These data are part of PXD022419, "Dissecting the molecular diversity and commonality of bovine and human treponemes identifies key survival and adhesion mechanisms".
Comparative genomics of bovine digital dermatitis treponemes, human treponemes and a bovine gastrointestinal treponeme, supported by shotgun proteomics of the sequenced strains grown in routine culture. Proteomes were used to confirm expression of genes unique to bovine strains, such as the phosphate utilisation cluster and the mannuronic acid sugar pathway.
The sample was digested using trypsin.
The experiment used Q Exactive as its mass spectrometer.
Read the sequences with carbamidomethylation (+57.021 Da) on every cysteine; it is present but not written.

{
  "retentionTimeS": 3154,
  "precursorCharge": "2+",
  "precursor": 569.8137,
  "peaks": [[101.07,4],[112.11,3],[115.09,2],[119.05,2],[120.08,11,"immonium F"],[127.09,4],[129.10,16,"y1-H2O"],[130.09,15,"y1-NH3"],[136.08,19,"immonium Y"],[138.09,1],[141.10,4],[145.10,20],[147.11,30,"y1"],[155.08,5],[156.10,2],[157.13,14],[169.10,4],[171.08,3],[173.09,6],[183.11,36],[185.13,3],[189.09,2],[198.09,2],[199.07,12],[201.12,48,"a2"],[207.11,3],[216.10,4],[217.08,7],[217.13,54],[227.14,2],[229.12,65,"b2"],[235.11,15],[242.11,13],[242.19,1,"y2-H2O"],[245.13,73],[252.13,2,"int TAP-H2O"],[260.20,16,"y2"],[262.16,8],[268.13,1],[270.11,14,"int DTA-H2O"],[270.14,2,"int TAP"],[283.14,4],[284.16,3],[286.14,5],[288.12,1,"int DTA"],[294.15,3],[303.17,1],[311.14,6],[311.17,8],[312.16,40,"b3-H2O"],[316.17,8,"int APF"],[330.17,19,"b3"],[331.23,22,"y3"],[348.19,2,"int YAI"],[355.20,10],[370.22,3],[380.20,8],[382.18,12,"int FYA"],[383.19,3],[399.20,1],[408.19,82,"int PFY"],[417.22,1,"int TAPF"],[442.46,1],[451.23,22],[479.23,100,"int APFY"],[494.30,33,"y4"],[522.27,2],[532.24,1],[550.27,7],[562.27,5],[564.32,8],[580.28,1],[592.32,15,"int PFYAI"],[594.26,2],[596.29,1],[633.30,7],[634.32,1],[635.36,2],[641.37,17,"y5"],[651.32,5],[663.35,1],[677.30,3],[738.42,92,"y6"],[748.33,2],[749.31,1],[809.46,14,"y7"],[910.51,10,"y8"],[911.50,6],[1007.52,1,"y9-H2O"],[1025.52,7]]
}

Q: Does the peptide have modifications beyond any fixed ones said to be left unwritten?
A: No reportable modification.

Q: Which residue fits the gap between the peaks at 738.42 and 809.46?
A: A residue mass of 71.04, that of alanine (A), matches the observed gap of 71.04.

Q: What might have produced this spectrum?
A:
1) LDTAPFYAIK [firm]

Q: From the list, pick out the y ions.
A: y1, y2, y3, y4, y5, y6, y7 and y8.

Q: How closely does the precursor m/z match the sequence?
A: The error is +5.1 ppm relative to the theoretical m/z of 569.8108.

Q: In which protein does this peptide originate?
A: Urocanate reductase (FUT82_06015, A0AAE6ISU1, Treponema phagedenis), residues 532 to 541; number of other genes with the same peptide: 1.

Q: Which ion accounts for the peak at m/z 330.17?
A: The identity of the m/z 330.17 peak is b3: the first 3 residues (LDT), charge 1+.